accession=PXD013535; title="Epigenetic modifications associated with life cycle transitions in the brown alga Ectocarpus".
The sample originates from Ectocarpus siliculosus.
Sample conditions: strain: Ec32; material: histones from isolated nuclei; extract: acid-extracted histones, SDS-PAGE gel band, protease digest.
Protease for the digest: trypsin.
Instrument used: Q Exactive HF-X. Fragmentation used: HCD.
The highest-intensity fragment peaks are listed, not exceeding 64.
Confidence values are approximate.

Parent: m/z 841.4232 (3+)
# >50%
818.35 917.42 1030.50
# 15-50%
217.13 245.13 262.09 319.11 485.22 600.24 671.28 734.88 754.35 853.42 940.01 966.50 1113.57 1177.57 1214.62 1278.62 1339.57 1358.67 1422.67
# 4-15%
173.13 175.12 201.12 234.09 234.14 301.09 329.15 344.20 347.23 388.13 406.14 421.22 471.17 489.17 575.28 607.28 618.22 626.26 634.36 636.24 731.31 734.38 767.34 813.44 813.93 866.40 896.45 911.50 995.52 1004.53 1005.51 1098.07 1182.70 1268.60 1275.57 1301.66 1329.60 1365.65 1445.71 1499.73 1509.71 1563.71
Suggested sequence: VGGDGEEGPVGAWESSHVVQVVLSK
Conf.: 90%
Mods: none
Calculated mass: 2521.2449 Da
Precursor mass error: +1.1 ppm
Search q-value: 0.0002
Protein match: F-actin-capping protein subunit beta (Esi_0345_0014, D7FYI6)
Neutral mass: 2521.248 Da
Stretches of unproven order: V1-D4, G5-E6, P9-V10, G11-E14, S15-V22, S24-K25
Matched peaks: 234.14 -> y2 | 347.23 -> y3 | 1182.70 -> y11 | 813.44 -> y15^2 | 911.50 -> y17^2 | 940.01 -> y18^2 | 1004.53 -> y19^2 | 329.15 -> b4 | 995.52 -> y19-H2O^2